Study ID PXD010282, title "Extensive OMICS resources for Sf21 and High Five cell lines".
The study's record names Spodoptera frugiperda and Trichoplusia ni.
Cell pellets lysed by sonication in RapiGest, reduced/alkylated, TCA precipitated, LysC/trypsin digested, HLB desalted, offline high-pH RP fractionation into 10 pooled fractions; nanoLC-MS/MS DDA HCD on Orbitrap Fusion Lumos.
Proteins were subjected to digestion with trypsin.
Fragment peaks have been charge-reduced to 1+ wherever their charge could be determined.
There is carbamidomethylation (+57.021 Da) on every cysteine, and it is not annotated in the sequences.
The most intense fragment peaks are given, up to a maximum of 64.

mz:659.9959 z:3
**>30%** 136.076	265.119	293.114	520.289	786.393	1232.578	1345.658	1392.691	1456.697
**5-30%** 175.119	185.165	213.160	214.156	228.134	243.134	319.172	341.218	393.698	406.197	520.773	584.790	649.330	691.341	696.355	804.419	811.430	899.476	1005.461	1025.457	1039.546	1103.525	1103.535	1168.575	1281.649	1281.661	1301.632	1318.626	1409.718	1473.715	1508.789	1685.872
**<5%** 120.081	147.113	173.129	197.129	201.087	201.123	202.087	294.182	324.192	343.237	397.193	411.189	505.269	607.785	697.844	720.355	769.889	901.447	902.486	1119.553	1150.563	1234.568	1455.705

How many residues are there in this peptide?
Residues: 16.

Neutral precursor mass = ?
Evaluating 3 × (m/z − 1.00728) gives 1976.966 Da.

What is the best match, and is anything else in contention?
#1 YELVQIEGM[+15.9949]IHEPTFR: 0.99

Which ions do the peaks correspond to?
120.08 -> imm. F, 136.08 -> imm. Y, 175.12 -> y1, 185.17 -> LV-CO internal, 213.16 -> LV internal, 228.13 -> VQ internal, 243.13 -> EL internal, 265.12 -> a2, 293.11 -> b2, 341.22 -> LVQ internal, 393.70 -> y6 2+, 406.20 -> b3, 505.27 -> b4, 520.29 -> y4, 607.79 -> y10-H2O 2+, 649.33 -> y5, 786.39 -> y6, 899.48 -> y7, 1103.54 -> y9, 1168.58 -> y10-CH4SO, 1232.58 -> y10, 1281.66 -> y11-CH4SO, 1345.66 -> y11, 1409.72 -> y12-CH4SO, 1455.71 -> y12-H2O, 1456.70 -> y12-NH3, 1473.72 -> y12, 1508.79 -> y13-CH4SO, 1685.87 -> y14

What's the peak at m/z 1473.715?
m/z 1473.715 is assigned as y12, that is, the last 12 residues (QIEGMIHEPTFR), charge 1+.

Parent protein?
Interferon-inducible double-stranded RNA-dependent protein kinase activator A homolog isoform X1 (LOC118269071, A0A0K0K6V6, Spodoptera frugiperda), residues 99 to 114 (not unique: other genes encoding it, 5).

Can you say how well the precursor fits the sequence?
The error is -0.4 ppm relative to the theoretical m/z of 659.9961.

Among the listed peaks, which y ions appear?
y1, y4, y5, y6, y7, y9, y10, y11, y12 and y14.